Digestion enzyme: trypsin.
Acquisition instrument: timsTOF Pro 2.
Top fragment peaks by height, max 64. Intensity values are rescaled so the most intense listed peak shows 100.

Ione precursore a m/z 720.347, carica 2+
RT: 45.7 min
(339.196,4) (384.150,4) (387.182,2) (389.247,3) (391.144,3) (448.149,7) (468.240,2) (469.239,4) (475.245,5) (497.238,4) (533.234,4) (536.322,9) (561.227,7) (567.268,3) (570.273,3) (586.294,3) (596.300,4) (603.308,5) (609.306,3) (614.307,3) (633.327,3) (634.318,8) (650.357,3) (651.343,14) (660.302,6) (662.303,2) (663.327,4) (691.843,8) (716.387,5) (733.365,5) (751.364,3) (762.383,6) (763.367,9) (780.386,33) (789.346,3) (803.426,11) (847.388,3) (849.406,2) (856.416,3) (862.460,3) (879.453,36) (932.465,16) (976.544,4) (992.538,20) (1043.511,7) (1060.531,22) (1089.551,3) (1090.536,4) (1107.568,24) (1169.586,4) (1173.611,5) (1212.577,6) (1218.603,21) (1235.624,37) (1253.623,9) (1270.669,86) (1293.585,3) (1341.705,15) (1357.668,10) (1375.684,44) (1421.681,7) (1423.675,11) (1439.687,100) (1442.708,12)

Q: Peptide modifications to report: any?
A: Yes - oxidation on M2.

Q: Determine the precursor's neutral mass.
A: 1438.679 Da [(m/z − 1.00728) × 2].

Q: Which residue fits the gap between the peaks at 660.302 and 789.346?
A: They sit 129.044 apart, and that matches glutamate (E) (residue mass 129.043).

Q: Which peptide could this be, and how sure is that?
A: GM(ox)QDLVEDFKNK
ID confidence: 0.99
Lower-ranked matches: nothing close

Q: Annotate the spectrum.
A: 384.15 b4-CH4SO, 389.25 y3, 448.15 b4, 497.24 b5-CH4SO, 533.23 a5, 536.32 y4, 561.23 b5, 596.30 b6-CH4SO, 609.31 y10-H2O^2, 633.33 y5-H2O, 634.32 y5-NH3, 651.34 y5, 660.30 b6, 691.84 y11^2, 762.38 y6-H2O, 763.37 y6-NH3, 780.39 y6, 789.35 b7, 879.45 y7, 992.54 y8, 1089.55 y9-H2O, 1090.54 y9-NH3, 1107.57 y9, 1218.60 y10-NH3, 1235.62 y10, 1293.59 b11, 1439.69 parent
Apparently also in the isolation window: VAPLQESIQAQEK (2+, m/z 720.89): 603.31 y5, 803.43 y7, 932.47 y8, 1060.53 y9, 1173.61 y10, 1270.67 y11, 1341.71 y12